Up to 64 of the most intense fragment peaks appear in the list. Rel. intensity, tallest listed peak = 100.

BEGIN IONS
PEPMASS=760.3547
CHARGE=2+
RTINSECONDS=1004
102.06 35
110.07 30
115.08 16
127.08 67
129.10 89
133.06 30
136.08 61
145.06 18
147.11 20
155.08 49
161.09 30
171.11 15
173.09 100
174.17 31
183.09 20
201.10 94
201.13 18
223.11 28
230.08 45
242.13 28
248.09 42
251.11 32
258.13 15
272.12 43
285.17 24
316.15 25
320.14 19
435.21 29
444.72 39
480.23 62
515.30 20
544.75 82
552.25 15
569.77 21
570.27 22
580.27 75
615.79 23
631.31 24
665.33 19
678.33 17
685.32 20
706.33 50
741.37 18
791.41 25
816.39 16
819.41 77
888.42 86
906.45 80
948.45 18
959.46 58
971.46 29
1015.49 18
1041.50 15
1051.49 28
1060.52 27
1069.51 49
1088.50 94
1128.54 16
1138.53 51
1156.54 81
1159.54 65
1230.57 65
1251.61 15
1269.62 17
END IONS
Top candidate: DYRPVEQAEAAEAA
ID confidence: 0.99
Mods: none | Theoretical neutral mass: 1518.6951 Da | Matched intensity: 34% | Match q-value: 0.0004 | Precursor neutral mass: 1518.695 Da
Ions assigned: 102.06 = immonium E; 136.08 = immonium Y; 161.09 = y2; 272.12 = y3-H2O; 444.72 = b7^2; 480.23 = b8^2; 544.75 = b9^2; 580.27 = b10^2; 615.79 = b11^2; 631.31 = b5; 888.42 = b7; 959.46 = b8; 1088.50 = b9; 1159.54 = b10; 1230.57 = b11

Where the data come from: The proteins were cleaved with trypsin.